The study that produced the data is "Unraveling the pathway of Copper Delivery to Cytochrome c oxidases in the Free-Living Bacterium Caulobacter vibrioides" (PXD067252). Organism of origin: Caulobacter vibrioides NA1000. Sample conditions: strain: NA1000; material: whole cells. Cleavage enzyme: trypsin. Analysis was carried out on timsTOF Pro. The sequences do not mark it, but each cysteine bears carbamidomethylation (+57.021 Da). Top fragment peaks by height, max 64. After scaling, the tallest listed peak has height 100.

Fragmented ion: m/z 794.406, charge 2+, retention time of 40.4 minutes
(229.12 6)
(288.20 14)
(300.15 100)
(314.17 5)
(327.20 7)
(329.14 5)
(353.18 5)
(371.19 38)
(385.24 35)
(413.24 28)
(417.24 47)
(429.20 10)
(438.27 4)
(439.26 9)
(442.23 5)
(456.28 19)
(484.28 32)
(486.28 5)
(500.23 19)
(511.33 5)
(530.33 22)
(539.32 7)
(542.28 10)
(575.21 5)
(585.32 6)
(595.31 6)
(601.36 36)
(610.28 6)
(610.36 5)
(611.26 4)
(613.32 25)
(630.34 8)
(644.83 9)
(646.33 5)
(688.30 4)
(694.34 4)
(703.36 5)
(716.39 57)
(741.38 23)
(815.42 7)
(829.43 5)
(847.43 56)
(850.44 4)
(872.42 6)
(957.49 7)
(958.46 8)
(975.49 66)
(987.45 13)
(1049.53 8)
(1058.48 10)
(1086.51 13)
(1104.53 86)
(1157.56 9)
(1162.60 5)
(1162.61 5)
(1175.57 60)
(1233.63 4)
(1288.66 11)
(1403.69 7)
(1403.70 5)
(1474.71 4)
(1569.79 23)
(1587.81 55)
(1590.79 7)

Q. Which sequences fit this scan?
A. LADLAEQMDAIEIR [99%]

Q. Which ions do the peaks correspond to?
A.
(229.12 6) internal DL
(288.20 14) y2
(300.15 100) b3
(314.17 5) internal LAE
(327.20 7) unassigned
(329.14 5) internal AEQ
(353.18 5) unassigned
(371.19 38) internal ADLA
(385.24 35) a4
(413.24 28) b4
(417.24 47) y3
(429.20 10) internal DLAE
(438.27 4) unassigned
(439.26 9) unassigned
(442.23 5) internal LAEQ
(456.28 19) a5
(484.28 32) b5
(486.28 5) unassigned
(500.23 19) unassigned
(511.33 5) unassigned
(530.33 22) y4
(539.32 7) unassigned
(542.28 10) unassigned
(575.21 5) unassigned
(585.32 6) a6
(595.31 6) b6-H2O
(601.36 36) y5
(610.28 6) unassigned
(610.36 5) unassigned
(611.26 4) unassigned
(613.32 25) b6
(630.34 8) unassigned
(644.83 9) y11++
(646.33 5) unassigned
(688.30 4) unassigned
(694.34 4) unassigned
(703.36 5) unassigned
(716.39 57) y6
(741.38 23) b7
(815.42 7) unassigned
(829.43 5) unassigned
(847.43 56) y7
(850.44 4) unassigned
(872.42 6) b8
(957.49 7) y8-H2O
(958.46 8) y8-NH3
(975.49 66) y8
(987.45 13) b9
(1049.53 8) unassigned
(1058.48 10) b10
(1086.51 13) y9-H2O
(1104.53 86) y9
(1157.56 9) y10-H2O
(1162.60 5) unassigned
(1162.61 5) unassigned
(1175.57 60) y10
(1233.63 4) unassigned
(1288.66 11) y11
(1403.69 7) y12
(1403.70 5) unassigned
(1474.71 4) y13
(1569.79 23) unassigned
(1587.81 55) precursor
(1590.79 7) unassigned

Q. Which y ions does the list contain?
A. y2, y3, y4, y5, y6, y7, y8, y9, y10, y11, y12 and y13.